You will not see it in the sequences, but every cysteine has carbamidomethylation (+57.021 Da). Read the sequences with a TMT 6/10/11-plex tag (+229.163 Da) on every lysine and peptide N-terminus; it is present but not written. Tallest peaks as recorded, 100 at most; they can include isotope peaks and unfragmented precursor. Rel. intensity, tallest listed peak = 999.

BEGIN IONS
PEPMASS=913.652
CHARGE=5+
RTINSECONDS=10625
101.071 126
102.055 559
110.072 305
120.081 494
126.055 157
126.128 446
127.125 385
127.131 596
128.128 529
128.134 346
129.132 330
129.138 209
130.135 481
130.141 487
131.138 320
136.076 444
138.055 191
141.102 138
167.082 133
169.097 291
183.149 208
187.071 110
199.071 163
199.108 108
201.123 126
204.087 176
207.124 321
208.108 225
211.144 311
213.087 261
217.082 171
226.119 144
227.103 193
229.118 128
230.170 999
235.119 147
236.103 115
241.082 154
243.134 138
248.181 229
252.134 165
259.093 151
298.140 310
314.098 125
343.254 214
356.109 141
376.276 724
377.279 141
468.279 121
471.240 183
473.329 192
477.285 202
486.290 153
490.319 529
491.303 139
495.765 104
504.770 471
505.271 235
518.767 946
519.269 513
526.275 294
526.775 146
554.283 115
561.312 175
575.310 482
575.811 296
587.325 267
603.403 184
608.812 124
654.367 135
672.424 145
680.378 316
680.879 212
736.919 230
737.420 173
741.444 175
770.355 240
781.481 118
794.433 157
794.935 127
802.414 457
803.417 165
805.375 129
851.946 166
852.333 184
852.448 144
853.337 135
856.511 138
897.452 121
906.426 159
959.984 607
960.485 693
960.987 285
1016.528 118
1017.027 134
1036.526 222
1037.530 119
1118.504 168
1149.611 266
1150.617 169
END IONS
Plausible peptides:
1. IEDSQPHIPLIDDTDLEEDAALKQNSS[Phospho]PPS[Phospho]SLNK 55%
2. IEDSQPHIPLIDDTDLEEDAALKQNSS[Phospho]PPSS[Phospho]LNK 15%
3. IEDSQPHIPLIDDTDLEEDAALKQNS[Phospho]SPPS[Phospho]SLNK 10%
4. IEDSQPHIPLIDDTDLEEDAALKQNS[Phospho]S[Phospho]PPSSLNK 10%
The peaks do not settle the modification site.
Protein's organism: Mus musculus
Observed mass: 4563.224 Da
Annotation (best match): y1 376.276, y2 490.319, y3 603.403, y7^2 526.275, b1 343.254, b3 587.325, b5 802.414, b7 1036.526, b7^2 518.767, b8 1149.611, b8^2 575.310, b10^2 680.378, b11^2 736.919, b12^2 794.433, b13^2 851.946, b15^2 959.984, b16^2 1016.528, y4-H2O 672.424, y6-H3PO4 856.511, y7-H3PO4^2 477.285, internal PLIDD 554.283, immonium Q 101.071, immonium E 102.055, immonium H 110.072, intact tag 230.170, reporter 126.128, reporter 127.125, reporter 127.131, reporter 128.128, reporter 128.134, reporter 129.132, reporter 129.138, reporter 130.135, reporter 130.141, reporter 131.138, y1 isotope 377.279, b7^2 isotope 519.269, y7^2 isotope 526.775, b8^2 isotope 575.811, b10^2 isotope 680.879, b11^2 isotope 737.420, b12^2 isotope 794.935, b5 isotope 803.417, b13^2 isotope 852.448, b15^2 isotope 960.485, b15^2 2nd isotope 960.987, b16^2 isotope 1017.027, b7 isotope 1037.530, b8 isotope 1150.617

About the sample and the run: The specimen is from Mus musculus. Phosphoproteomics of mouse models of neurodegeneration (CK-p25, 5XFAD, Tau P301S) in hippocampus and cortex, compared with wild-type or control mice. TMT-multiplexed peptides were enriched for phosphotyrosine, MAPK/CDK substrate motifs or global phosphopeptides. Conditions of this sample: method: TMT labelled, phosphopeptide enrichment, LC-MS/MS. Cleaved with trypsin. Fragmentation type: HCD.